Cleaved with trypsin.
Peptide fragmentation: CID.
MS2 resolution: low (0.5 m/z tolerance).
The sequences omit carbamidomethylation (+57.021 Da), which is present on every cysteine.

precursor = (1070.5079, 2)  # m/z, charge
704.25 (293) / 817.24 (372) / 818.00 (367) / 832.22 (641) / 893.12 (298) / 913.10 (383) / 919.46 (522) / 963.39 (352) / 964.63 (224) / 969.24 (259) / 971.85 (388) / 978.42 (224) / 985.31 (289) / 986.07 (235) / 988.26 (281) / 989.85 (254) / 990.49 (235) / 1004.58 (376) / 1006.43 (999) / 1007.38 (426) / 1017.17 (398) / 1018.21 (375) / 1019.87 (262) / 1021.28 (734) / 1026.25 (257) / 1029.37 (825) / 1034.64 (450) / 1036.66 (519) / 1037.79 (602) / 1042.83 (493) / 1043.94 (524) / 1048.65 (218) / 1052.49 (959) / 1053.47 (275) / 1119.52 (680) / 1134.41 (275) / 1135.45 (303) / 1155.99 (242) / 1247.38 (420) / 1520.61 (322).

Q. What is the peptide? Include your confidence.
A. AVANTYCQLLSSQSDNNVR
Conf.: 99%
Also possible: nothing close

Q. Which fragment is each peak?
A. {"704.25": "y6", "832.22": "y7", "919.46": "y8", "1006.43": "y9", "1119.52": "y10", "1520.61": "y13", "893.12": "y15++", "985.31": "y17++", "1021.28": "b9", "1134.41": "b10", "988.26": "y9-H2O", "1007.38": "y9 isotope"}

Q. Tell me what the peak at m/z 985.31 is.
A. The annotation at m/z 985.31 is y17++, which stands for the last 17 residues (ANTYCQLLSSQSDNNVR), charge 2+.

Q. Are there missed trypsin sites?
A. Zero.

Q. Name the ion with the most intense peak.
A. The peak at m/z 1006.43 comes from y9, that is, the last 9 residues (SSQSDNNVR), charge 1+.